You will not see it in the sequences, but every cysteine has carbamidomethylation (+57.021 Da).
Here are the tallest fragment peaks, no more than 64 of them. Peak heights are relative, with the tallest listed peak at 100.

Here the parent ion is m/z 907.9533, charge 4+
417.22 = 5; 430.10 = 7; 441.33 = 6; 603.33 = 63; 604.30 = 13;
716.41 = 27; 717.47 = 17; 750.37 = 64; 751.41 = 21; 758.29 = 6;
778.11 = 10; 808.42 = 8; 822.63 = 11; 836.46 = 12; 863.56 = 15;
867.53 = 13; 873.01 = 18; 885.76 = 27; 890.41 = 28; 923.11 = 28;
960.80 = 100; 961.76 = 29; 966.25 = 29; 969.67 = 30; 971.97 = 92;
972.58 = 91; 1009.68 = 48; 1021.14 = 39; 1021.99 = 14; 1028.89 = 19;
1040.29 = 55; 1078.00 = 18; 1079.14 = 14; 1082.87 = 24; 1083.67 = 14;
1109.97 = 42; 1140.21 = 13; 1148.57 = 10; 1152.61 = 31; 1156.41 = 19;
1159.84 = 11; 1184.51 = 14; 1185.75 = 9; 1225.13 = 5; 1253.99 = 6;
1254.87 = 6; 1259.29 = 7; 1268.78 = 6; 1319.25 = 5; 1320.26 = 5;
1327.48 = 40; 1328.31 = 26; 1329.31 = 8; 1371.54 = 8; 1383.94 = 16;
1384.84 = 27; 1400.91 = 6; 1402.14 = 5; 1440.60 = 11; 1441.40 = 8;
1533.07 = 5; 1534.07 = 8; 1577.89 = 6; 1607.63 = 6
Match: VLWIGFPPTATQCNDEQILHNAM(+15.99)ILFGEIER - high, 98%
Modified residues: oxidation on M23; Formula: C163H250N42O48S2; Monoisotopic mass: 3627.7854 Da; Bonds covered: 11 of 30; Order not fixed by the main ion series: V1-I4, P7-Q12, C13-Q17, I18-A22, G27-E28, I29-R31
Annotated peaks: 417.22 y3, 603.33 y5, 750.37 y6, 863.56 y7, 836.46 y14(2+), 1159.84 y19(2+), 971.97 y25(3+), 1021.14 y26(3+), 1040.29 y27(3+), 716.41 b6, 1253.99 b22(2+), 1327.48 b23(2+), 1383.94 b24(2+), 1440.60 b25(2+), 604.30 y5 13C, 717.47 b6 13C, 751.41 y6 13C

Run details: Species of origin: Arabidopsis thaliana. The digest was prepared with trypsin. The instrument was LTQ Orbitrap Velos. Expect fragment mass errors of up to 0.5 m/z.